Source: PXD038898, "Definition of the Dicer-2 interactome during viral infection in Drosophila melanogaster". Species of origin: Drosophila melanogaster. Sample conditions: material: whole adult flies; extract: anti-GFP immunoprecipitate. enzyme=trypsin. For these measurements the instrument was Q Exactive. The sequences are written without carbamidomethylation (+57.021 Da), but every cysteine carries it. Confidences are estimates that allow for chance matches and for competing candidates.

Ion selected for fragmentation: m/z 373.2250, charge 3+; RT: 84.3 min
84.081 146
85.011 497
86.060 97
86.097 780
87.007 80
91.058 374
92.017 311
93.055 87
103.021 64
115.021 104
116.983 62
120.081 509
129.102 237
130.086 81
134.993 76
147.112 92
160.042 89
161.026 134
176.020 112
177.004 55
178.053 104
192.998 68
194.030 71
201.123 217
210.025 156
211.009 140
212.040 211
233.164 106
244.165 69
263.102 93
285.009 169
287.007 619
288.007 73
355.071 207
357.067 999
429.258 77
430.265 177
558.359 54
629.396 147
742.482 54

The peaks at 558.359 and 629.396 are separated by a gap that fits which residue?
Here the gap is 71.037, a match for alanine (A) with its residue mass of 71.037.

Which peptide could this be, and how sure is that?
LFDIAKPSVK, 0.99

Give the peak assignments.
{"147.112": "y1", "430.265": "y4", "558.359": "y5", "629.396": "y6", "742.482": "y7", "429.258": "y8²⁺", "129.102": "y1-H2O", "130.086": "y1-NH3", "233.164": "a2", "84.081": "imm. K-NH3", "86.097": "imm. L/I", "120.081": "imm. F"}

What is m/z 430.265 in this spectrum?
The ion y4 accounts for m/z 430.265: the last 4 residues (PSVK), charge 1+.

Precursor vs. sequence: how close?
Taking 373.2254 as the calculated m/z, the error equals -1.0 ppm.